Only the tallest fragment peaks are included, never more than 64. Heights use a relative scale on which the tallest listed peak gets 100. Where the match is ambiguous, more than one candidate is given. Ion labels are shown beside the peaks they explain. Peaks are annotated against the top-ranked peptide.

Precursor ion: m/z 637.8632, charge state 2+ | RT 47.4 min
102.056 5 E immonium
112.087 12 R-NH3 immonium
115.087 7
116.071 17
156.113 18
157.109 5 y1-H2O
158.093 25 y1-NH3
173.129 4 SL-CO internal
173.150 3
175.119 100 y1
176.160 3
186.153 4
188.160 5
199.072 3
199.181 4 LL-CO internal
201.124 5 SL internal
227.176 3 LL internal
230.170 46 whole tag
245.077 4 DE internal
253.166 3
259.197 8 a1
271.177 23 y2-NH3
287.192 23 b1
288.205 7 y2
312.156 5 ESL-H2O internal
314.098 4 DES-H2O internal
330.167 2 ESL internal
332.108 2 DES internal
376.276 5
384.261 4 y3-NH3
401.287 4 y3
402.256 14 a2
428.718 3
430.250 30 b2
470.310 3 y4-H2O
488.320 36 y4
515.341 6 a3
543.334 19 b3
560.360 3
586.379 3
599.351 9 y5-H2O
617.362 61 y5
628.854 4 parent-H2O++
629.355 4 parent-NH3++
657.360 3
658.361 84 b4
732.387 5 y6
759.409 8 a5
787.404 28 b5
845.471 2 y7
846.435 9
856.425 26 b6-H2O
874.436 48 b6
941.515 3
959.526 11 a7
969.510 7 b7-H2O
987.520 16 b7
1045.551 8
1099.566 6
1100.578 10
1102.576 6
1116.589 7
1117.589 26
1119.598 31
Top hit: [TMT6plex]-GE[Methyl]LDESLLR
Estimated probability: 0.90
Mods: a TMT 6/10/11-plex tag on the N-terminus and methylation on E2 | Precursor mass error: +3.0 ppm | Intensity explained: 80% | Species: Mus musculus | Precursor neutral mass: 1273.712 Da | Residues whose order the peaks leave open: none

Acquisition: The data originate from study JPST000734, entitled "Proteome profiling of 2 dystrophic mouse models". Sample origin: Mus musculus. Sample details: strain: C57BL/6 background; material: tibialis anterior muscle; health: mixed: healthy and Duchenne muscular dystrophy models; time: 16 weeks of age; multiplexed genotypes: wild type, mdx, mdx52 (3 mice each); fraction: IEF fraction 34. The proteins had been digested by trypsin. Precursors were fragmented using HCD; instrument: Q Exactive.